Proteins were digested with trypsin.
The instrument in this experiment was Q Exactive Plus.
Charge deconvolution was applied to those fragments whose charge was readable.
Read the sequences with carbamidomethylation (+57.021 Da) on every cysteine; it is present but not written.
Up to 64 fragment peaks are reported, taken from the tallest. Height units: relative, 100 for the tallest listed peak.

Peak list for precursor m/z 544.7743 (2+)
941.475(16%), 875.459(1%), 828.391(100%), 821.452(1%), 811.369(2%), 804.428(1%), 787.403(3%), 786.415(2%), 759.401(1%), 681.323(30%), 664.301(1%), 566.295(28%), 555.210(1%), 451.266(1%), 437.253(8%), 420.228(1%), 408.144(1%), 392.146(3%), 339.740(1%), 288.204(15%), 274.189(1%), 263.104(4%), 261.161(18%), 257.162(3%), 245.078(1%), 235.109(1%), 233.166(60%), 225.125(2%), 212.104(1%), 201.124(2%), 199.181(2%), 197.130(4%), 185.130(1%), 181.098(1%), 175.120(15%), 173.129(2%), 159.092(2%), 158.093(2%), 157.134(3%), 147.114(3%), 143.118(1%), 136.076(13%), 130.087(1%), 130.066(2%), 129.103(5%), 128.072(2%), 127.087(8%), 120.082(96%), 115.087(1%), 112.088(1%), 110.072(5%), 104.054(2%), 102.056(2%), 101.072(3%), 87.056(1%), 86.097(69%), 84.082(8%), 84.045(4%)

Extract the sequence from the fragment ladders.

Precursor at m/z 544.7743 and 2+, hence neutral mass 1087.534 Da.

With water plus a proton (19.018) as the starting point, the y ladder from the C-terminus reads:
y1 175.120: +156.102 = R
y2 274.189: +99.069 = V
y3 437.253: +163.064 = Y
y4 566.295: +129.042 = E
y5 681.323: +115.028 = D
y6 828.391: +147.068 = F
y7 941.475: +113.084 = L/I
The last y ion falls 147.07 short of MH+, which corresponds to F

Result: FLFDEYVR, 1087.534 Da (calculated). These steps cannot tell L from I.

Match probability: 0.99
Labelled peaks: 828.391 [y6]; 120.082 [imm. F]; 86.097 [imm. L/I]; 233.166 [a2]; 681.323 [y5]; 566.295 [y4]; 261.161 [b2]; 941.475 [y7]; 175.120 [y1]; 136.076 [imm. Y]; 437.253 [y3]; 84.045 [imm. E-H2O]; 263.104 [internal FD]; 392.146 [internal FDE]; 257.162 [y2-NH3]; 158.093 [y1-NH3]; 102.056 [imm. E]; 811.369 [y6-NH3]; 420.228 [y3-NH3]; 274.189 [y2]; 555.210 [internal FDEY]; 408.144 [internal DEY]; 245.078 [internal DE]; 664.301 [y5-NH3]; 112.088 [imm. R-NH3]; 235.109 [internal FD-CO]